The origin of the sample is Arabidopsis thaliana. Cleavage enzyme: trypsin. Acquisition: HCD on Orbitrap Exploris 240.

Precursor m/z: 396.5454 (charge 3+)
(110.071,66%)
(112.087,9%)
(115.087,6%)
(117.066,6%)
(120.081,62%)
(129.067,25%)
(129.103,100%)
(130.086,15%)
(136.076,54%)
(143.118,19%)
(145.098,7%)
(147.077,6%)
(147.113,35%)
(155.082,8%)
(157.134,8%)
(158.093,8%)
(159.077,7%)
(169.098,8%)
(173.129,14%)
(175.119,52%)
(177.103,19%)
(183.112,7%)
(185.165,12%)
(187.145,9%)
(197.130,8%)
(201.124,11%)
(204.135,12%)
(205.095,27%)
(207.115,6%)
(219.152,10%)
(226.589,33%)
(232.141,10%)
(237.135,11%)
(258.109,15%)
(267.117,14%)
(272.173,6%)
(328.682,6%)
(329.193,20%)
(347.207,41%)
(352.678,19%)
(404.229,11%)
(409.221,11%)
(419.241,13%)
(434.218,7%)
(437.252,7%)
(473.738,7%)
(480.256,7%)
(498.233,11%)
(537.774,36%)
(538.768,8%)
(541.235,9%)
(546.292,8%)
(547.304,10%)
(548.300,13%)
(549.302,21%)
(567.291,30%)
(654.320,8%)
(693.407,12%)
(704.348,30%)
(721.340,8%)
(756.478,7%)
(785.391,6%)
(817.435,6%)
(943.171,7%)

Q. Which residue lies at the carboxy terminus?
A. That is arginine (R).

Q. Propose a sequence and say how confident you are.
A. IGAELHYTQR [high, 99%]

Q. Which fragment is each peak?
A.
175.119	y1
404.229	y3
567.291	y4
704.348	y5
352.678	y5²⁺
817.435	y6
409.221	y6²⁺
473.738	y7²⁺
537.774	y9²⁺
158.093	y1-NH3
434.218	b8-H2O²⁺
143.118	a2
258.109	int. GAE
110.071	imm. H
112.087	imm. R-NH3
136.076	imm. Y